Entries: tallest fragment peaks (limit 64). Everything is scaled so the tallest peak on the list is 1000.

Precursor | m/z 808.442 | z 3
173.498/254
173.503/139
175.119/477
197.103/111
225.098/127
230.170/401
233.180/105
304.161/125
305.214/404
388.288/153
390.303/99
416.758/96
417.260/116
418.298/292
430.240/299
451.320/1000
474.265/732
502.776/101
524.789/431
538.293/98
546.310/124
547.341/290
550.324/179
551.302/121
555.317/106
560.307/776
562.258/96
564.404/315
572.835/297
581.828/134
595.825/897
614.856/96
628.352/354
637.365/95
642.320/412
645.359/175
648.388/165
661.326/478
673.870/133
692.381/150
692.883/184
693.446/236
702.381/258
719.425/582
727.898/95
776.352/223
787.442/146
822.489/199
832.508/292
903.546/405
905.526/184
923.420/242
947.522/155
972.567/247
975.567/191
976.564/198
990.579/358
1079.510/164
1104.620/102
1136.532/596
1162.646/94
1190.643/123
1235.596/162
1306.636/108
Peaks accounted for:
mz,ion
451.320,y1
564.404,y2
693.446,y3
822.489,y4
418.298,b1
547.341,b2
648.388,b3
719.425,b4
832.508,b5
903.546,b6
990.579,b7
628.352,b9++
692.381,b10++
727.898,b11++
905.526,y5-CH4SO
976.564,y6-CH4SO
1104.620,y7-CH4SO
972.567,b7-H2O
555.317,b8-H2O++
390.303,a1
305.214,whole tag
692.883,b10++ iso1
Proposed peptides: {"[TMTpro]-LETAIASHQQAM[Oxidation]EELK[TMTpro]": "almost certain, 99%"}
Modifications: a TMTpro tag on the N-terminus, oxidation on M12 and a TMTpro tag on K16; Elemental formula: C92[13C]14H177N23[15N]4O34S; Calculated mass: 2422.3023 Da; Matched intensity: 38%

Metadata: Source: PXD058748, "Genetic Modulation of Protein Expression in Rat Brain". Sample origin: Rattus norvegicus. The protease used was trypsin. Instrument and fragmentation method: Orbitrap Fusion, HCD.